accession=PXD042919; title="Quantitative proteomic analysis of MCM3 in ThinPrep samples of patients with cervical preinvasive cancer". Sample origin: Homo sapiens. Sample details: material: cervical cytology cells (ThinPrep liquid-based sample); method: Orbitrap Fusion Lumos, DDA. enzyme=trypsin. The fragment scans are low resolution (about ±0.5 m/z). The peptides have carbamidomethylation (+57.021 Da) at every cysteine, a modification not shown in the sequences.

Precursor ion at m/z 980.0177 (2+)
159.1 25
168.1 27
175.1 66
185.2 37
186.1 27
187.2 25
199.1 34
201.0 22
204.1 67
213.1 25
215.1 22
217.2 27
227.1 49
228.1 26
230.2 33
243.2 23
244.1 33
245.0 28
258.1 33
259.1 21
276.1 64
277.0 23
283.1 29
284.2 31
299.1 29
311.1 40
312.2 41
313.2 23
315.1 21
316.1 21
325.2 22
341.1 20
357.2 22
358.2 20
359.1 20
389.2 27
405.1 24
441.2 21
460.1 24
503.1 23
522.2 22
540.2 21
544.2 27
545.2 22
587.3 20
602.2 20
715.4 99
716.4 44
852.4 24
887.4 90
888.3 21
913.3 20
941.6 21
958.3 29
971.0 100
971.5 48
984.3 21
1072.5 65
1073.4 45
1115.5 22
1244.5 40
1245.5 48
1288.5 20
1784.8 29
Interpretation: LLTQMTRLDGDLGQIER
Confidence: very high, 99%
Other contenders: -
Mods: none
Theoretical neutral mass: 1958.0255 Da
Precursor mass error: -2.4 ppm
Explained intensity: 36%
Bonds covered: 7 of 16
Taxon: Homo sapiens
Observed mass: 1958.021 Da
What each peak is:
175.1  y1
199.1  a2
227.1  b2
587.3  b5
602.2  y5
715.4  y6
716.4  y6+i
887.4  y8
888.3  y8+i
971.0  precursor-H2O²⁺
984.3  y9-H2O
1072.5  b9
1073.4  b9+i
1115.5  y10
1244.5  b11
1784.8  b16